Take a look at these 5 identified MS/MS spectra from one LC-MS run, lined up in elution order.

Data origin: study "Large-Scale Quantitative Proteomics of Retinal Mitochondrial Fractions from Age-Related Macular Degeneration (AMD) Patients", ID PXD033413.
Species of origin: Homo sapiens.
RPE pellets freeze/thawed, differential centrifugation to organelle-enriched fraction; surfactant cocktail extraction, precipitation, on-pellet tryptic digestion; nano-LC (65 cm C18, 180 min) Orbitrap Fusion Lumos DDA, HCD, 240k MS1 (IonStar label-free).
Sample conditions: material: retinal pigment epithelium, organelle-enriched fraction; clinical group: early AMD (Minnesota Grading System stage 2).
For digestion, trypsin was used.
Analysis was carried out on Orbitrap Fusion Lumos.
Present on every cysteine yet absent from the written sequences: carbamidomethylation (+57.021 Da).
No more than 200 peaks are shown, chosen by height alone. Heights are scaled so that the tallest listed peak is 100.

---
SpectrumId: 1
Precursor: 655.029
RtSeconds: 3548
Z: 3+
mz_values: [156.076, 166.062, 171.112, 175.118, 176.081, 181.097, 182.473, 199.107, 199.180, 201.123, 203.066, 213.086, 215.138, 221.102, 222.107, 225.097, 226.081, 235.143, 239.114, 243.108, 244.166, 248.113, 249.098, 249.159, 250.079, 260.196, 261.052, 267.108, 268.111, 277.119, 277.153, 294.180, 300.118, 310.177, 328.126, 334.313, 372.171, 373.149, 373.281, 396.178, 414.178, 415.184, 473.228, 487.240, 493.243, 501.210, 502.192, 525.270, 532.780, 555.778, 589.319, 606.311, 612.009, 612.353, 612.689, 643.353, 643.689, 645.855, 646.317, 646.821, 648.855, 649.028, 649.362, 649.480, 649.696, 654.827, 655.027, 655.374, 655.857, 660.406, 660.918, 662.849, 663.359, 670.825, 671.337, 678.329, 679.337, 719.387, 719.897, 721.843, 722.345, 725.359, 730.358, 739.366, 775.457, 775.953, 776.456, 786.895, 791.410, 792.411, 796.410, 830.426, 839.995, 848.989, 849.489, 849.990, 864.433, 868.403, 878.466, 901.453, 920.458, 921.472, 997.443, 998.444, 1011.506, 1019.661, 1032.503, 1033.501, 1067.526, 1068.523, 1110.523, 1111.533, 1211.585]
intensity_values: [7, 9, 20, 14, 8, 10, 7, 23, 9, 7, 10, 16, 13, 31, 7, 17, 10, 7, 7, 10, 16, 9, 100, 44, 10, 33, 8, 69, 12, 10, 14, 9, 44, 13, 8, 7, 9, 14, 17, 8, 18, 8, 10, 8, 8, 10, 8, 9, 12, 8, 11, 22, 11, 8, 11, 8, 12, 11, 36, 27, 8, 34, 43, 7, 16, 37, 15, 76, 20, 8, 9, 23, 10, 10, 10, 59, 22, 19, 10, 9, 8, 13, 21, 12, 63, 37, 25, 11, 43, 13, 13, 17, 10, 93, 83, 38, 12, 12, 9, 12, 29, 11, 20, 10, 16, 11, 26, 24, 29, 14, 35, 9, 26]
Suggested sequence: EHFTEGSRPVLSHLLLK (prob. 99%)
Molecular formula: C89H143N25O25
Monoisotopic mass: 1962.0687 Da
Backbone bonds with an ion: 8 of 16
Precursor neutral mass: 1962.065 Da
Ions assigned: 239.114 a2, 249.098 b2-H2O, 260.196 y2, 267.108 b2, 268.111 b2 M+1, 373.281 y3, 414.178 b3, 415.184 b3 M+1, 649.028 precursor-H2O+++, 649.362 precursor-H2O+++ M+1, 649.696 precursor-H2O+++ M+2, 655.027 precursor+++, 660.406 y12++, 670.825 b12++, 730.358 b13-H2O++, 739.366 b13++, 775.457 y14++, 775.953 y14++ M+1, 776.456 y14++ M+2, 786.895 b14-H2O++, 848.989 y15++, 849.489 y15++ M+1, 849.990 y15++ M+2, 1019.661 y9
Probable co-eluting peptide: QNFEIGNNFAR [z=2] - 175.118 y1, 243.108 b2, 678.329 y6, 791.410 y7, 920.458 y8, 1067.526 y9

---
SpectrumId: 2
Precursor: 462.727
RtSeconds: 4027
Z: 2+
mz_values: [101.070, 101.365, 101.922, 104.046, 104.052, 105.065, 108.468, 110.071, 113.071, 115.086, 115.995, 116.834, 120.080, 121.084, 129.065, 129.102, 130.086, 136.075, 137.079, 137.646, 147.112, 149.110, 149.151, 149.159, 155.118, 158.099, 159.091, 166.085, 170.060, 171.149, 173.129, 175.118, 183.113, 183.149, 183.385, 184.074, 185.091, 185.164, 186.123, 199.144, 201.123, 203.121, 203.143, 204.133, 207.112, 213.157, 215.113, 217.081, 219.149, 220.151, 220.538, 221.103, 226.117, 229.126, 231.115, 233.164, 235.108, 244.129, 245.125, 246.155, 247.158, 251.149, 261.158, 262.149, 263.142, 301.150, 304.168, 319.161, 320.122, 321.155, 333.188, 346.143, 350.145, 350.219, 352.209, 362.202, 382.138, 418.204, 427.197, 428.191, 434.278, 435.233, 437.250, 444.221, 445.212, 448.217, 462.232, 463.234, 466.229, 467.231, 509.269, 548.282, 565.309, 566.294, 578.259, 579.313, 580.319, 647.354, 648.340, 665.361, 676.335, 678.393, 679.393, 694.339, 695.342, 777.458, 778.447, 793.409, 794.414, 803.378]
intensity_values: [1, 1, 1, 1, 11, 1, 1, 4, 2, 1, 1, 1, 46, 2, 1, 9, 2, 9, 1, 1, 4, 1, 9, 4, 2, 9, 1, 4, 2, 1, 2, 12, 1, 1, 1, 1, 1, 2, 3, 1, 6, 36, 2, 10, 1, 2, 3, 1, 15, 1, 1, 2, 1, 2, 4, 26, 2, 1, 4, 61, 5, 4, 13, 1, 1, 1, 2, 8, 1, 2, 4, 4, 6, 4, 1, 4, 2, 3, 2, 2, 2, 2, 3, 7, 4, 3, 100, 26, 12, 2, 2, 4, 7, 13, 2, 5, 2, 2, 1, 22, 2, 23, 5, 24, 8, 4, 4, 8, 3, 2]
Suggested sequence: MVDIFDGK (prob. 99%)
Molecular formula: C41H65N9O13S
Monoisotopic mass: 923.4423 Da
Backbone bonds with an ion: 7 of 7
Precursor neutral mass: 923.439 Da
Ions assigned: 104.052 immonium M, 120.080 immonium F, 121.084 immonium F M+1, 129.102 y1-H2O, 130.086 y1-NH3, 147.112 y1, 186.123 y2-H2O, 203.121 a2, 204.133 y2, 231.115 b2, 301.150 y3-H2O, 319.161 y3, 320.122 int FDG, 346.143 b3, 448.217 y4-H2O, 466.229 y4, 467.231 y4 M+1, 579.313 y5, 580.319 y5 M+1, 676.335 y6-H2O, 694.339 y6, 695.342 y6 M+1, 793.409 y7, 794.414 y7 M+1
Probable co-eluting peptide: FLVGFTNK [z=2] - 261.158 b2, 362.202 y3, 509.269 y4, 566.294 y5, 665.361 b6, 778.447 y7

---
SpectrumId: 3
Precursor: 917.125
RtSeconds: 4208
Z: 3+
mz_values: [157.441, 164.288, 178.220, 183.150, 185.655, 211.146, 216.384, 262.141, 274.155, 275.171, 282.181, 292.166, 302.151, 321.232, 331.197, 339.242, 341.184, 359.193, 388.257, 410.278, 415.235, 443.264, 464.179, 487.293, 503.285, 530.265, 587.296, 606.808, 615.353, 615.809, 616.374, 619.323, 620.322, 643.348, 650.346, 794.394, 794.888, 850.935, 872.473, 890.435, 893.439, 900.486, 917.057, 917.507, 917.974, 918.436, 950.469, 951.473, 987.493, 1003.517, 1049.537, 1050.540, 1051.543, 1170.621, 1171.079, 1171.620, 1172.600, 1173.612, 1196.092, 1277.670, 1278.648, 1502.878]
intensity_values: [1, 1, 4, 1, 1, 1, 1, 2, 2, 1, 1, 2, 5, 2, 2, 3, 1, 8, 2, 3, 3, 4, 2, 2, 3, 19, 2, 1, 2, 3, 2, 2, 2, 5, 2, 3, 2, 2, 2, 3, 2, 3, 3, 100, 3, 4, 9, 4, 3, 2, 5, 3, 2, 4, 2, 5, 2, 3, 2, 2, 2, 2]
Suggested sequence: KPIAGGGGFSDKDLEDIVGGGEYKPDK (prob. 99%)
Molecular formula: C121H189N31O42
Monoisotopic mass: 2748.3606 Da
Backbone bonds with an ion: 13 of 26
Precursor neutral mass: 2748.353 Da
Ions assigned: 262.141 y2, 282.181 int PIA, 321.232 b3-H2O, 339.242 b3, 341.184 y3-H2O, 359.193 y3, 410.278 b4, 487.293 y4, 606.808 b13-H2O++, 615.809 b13++, 650.346 y5, 794.394 b16++, 850.935 b17++, 872.473 b10, 893.439 y8, 950.469 y9, 951.473 y9 M+1, 987.493 b11, 1049.537 y10, 1050.540 y10 M+1, 1051.543 y10 M+2, 1196.092 b24++

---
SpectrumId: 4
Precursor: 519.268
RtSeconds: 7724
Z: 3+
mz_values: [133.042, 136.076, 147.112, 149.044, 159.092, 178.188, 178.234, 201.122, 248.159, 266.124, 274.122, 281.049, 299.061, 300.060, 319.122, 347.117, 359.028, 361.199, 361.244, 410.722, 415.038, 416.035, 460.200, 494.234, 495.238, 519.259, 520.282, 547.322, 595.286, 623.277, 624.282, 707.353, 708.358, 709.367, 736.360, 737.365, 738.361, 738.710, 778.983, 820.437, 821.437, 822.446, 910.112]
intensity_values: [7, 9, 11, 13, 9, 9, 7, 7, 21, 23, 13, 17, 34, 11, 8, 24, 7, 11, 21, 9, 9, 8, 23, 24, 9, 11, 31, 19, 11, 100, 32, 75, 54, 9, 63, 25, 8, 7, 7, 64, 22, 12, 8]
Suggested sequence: HQLDEIICWLTK (prob. 99%)
Molecular formula: C70H110N18O20S
Monoisotopic mass: 1554.7864 Da
Backbone bonds with an ion: 9 of 11
Precursor neutral mass: 1554.782 Da
Ions assigned: 133.042 immonium C(cam), 147.112 y1, 159.092 immonium W, 248.159 y2, 266.124 b2, 274.122 int IC, 319.122 int CW-CO, 347.117 int CW, 361.199 b3-H2O, 361.244 y3, 410.722 y6++, 460.200 int ICW, 494.234 b4, 495.238 b4 M+1, 547.322 y4, 595.286 a5, 623.277 b5, 624.282 b5 M+1, 707.353 y5, 708.358 y5 M+1, 709.367 y5 M+2, 736.360 b6, 737.365 b6 M+1, 820.437 y6, 821.437 y6 M+1, 822.446 y6 M+2

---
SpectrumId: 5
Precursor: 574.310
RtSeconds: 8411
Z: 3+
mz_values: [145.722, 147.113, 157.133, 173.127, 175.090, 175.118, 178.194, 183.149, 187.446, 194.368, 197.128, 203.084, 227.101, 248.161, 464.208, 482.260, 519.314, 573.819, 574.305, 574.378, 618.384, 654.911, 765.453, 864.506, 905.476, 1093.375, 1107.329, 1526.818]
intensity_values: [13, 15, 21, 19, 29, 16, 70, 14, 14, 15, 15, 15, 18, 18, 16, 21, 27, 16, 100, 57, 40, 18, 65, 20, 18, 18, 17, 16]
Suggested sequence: AMITDPEVVFVASLTK (prob. 90%)
Molecular formula: C78H129N17O24S
Monoisotopic mass: 1719.9117 Da
Backbone bonds with an ion: 7 of 15
Precursor neutral mass: 1719.908 Da
Ions assigned: 147.113 y1, 175.090 a2, 203.084 b2, 227.101 int PE, 248.161 y2, 519.314 y5, 618.384 y6, 765.453 y7, 864.506 y8